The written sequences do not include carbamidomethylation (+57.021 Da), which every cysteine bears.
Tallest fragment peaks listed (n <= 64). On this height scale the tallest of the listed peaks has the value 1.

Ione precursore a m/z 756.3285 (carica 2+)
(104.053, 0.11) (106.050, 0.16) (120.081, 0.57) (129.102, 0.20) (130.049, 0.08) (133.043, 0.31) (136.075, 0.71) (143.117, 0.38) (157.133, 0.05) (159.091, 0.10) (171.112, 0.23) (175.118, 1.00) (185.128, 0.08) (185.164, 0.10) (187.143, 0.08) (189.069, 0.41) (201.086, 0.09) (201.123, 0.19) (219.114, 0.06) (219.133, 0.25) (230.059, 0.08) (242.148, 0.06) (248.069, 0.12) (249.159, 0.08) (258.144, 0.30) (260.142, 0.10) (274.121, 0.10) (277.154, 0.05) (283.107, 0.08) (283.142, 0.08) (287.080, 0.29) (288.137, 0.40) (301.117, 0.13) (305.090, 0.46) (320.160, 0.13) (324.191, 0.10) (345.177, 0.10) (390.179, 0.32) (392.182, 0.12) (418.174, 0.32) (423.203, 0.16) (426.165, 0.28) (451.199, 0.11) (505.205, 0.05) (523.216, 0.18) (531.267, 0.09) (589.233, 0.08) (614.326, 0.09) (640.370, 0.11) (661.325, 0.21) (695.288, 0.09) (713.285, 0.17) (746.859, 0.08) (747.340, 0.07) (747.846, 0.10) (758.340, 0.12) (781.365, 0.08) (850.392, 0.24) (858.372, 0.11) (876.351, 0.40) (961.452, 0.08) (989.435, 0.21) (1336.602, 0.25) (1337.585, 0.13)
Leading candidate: MGVYFDYICSGLS
Match confidence: 99%
Next best: none found
PTMs: only the fixed ones | Elemental formula: C68H98N14O21S2 | Precursor mass error: -3.2 ppm | Specificity: one end was not made by the enzyme
Marked peaks:
(104.053, 0.11)[M immonium] (106.050, 0.16)[y1] (120.081, 0.57)[F immonium] (129.102, 0.20)[unassigned] (130.049, 0.08)[unassigned] (133.043, 0.31)[C(cam) immonium] (136.075, 0.71)[Y immonium] (143.117, 0.38)[unassigned] (157.133, 0.05)[unassigned] (159.091, 0.10)[unassigned] (171.112, 0.23)[unassigned] (175.118, 1.00)[unassigned] (185.128, 0.08)[unassigned] (185.164, 0.10)[unassigned] (187.143, 0.08)[unassigned] (189.069, 0.41)[b2] (201.086, 0.09)[unassigned] (201.123, 0.19)[y2-H2O] (219.114, 0.06)[unassigned] (219.133, 0.25)[y2] (230.059, 0.08)[unassigned] (242.148, 0.06)[unassigned] (248.069, 0.12)[unassigned] (249.159, 0.08)[unassigned] (258.144, 0.30)[y3-H2O] (260.142, 0.10)[a3] (274.121, 0.10)[unassigned] (277.154, 0.05)[unassigned] (283.107, 0.08)[unassigned] (283.142, 0.08)[unassigned] (287.080, 0.29)[internal CSG-H2O] (288.137, 0.40)[b3] (301.117, 0.13)[unassigned] (305.090, 0.46)[internal CSG] (320.160, 0.13)[internal GVY] (324.191, 0.10)[unassigned] (345.177, 0.10)[y4-H2O] (390.179, 0.32)[unassigned] (392.182, 0.12)[internal DYI] (418.174, 0.32)[internal ICSG] (423.203, 0.16)[a4] (426.165, 0.28)[internal YFD] (451.199, 0.11)[b4] (505.205, 0.05)[y5-H2O] (523.216, 0.18)[y5] (531.267, 0.09)[unassigned] (589.233, 0.08)[unassigned] (614.326, 0.09)[unassigned] (640.370, 0.11)[unassigned] (661.325, 0.21)[unassigned] (695.288, 0.09)[b6-H2O] (713.285, 0.17)[b6] (746.859, 0.08)[unassigned] (747.340, 0.07)[precursor-H2O++] (747.846, 0.10)[precursor-H2O++ 13C] (758.340, 0.12)[unassigned] (781.365, 0.08)[y7-H2O] (850.392, 0.24)[unassigned] (858.372, 0.11)[unassigned] (876.351, 0.40)[b7] (961.452, 0.08)[unassigned] (989.435, 0.21)[b8] (1336.602, 0.25)[unassigned] (1337.585, 0.13)[unassigned]

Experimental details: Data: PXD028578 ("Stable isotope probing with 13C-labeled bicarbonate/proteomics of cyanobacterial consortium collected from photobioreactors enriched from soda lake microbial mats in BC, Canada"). The sample was taken from Phormidium sp. OSCR. Proteins were proteolysed with trypsin. Data were collected with HCD fragmentation on Q Exactive.